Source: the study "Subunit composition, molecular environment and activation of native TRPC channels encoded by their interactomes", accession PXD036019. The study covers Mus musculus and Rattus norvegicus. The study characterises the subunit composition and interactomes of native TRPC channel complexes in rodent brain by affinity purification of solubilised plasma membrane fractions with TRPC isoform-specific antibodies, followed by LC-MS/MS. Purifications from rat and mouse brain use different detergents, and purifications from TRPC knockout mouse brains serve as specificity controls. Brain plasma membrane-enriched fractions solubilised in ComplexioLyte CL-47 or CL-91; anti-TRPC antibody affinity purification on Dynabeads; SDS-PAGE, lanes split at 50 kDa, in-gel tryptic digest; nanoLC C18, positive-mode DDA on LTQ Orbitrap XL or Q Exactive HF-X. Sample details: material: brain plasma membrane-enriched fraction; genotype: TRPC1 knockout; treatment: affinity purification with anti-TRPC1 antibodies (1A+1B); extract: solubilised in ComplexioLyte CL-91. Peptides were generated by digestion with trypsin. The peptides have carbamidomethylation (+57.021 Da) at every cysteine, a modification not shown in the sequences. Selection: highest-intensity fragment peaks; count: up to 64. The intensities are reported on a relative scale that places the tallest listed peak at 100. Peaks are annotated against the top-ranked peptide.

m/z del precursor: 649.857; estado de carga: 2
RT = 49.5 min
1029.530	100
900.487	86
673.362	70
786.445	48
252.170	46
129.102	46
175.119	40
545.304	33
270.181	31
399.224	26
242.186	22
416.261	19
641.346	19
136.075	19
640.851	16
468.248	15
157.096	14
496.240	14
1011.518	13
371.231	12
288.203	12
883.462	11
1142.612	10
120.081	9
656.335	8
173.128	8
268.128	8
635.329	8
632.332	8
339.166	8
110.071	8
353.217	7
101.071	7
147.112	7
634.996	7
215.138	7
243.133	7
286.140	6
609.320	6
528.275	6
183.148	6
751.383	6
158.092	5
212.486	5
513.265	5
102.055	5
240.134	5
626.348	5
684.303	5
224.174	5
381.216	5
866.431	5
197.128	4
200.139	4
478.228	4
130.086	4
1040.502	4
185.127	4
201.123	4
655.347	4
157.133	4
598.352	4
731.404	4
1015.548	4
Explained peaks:
- 175.12: y1+ +R
- 288.20: y2+ +L
- 416.26: y3+ +Q
- 545.30: y4+ +E
- 673.36: y5+ +Q
- 786.45: y6+ +L
- 900.49: y7+ +N
- 1029.53: y8+ +E
- 1142.61: y9+ +I
- 157.10: b1+ +[+27.9949]-K
- 270.18: b2+ +I
- 399.22: b3+ +E
- 513.27: b4+ +N
- 626.35: b5+ +L
- 1011.52: b8+ +QEQ
- 158.09: y1-NH3+
- 528.28: y4-NH3+
- 655.35: y5-H2O+
- 656.34: y5-NH3+
- 252.17: b2-H2O+
- 381.22: b3-H2O+
- 496.24: b4-NH3+
- 609.32: b5-NH3+
- 866.43: b7-NH3+
- 129.10: a1+
- 242.19: a2+
- 371.23: a3+
- 598.35: a5+
- 640.85: p-H2O++
- 641.35: p-NH3++
- 215.14: int IE-CO
- 243.13: int IE
- 101.07: imm(Q)
- 102.06: imm(E)
Sequences that fit:
* [+27.9949]-KIENLQEQLR (confidence 85%)
* none of these (confidence 15%)
Mods: formylation on the N-terminus
Theoretical neutral mass: 1297.6990 Da
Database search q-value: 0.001
Order not shown by the fragments: none